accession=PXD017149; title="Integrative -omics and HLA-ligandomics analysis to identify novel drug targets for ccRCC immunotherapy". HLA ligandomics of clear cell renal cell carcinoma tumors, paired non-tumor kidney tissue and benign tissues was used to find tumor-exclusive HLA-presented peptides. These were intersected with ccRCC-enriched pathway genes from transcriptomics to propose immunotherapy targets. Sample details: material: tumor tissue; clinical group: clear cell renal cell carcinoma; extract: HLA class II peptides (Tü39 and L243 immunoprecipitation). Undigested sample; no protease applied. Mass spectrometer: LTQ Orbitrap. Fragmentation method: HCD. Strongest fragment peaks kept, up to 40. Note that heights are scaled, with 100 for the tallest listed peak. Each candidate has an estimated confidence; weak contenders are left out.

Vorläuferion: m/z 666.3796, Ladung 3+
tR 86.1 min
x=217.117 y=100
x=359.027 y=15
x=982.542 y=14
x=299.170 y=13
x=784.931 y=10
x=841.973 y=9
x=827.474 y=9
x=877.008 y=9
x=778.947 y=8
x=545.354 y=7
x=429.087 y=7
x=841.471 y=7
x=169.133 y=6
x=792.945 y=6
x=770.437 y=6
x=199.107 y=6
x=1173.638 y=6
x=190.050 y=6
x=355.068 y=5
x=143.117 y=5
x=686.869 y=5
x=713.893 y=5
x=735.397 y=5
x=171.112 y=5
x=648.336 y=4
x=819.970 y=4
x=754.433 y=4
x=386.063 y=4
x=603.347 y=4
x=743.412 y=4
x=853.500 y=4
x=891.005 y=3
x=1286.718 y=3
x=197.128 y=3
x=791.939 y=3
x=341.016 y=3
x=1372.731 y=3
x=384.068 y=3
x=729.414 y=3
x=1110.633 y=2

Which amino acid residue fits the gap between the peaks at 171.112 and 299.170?
The residue matching the gap of 128.058 is glutamine (Q), residue mass 128.059.

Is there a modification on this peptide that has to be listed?
Negative.

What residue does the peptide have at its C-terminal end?
T, that is, threonine.

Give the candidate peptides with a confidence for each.
  GLQIWRVEKFDLVPVPT	99%

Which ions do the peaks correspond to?
a2 143.117, int VP-CO 169.133, b2 171.112, int VP 197.128, y2-H2O 199.107, y2 217.117, b3 299.170, b11^2 686.869, b12^2 743.412, b6 754.433, y13-NH3^2 784.931, b13^2 792.945, b14^2 841.471, b14^2 isotope 841.973, b7 853.500, b15^2 891.005, b8 982.542, b9 1110.633, b11 1372.731

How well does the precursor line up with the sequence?
The deviation from the calculated m/z of 666.3788 is +1.2 ppm.

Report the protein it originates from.
Gelsolin (GSN, P06396), residues 67 to 83.

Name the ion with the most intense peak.
m/z 217.117 is identified as y2, representing the last 2 residues (PT), charge 1+.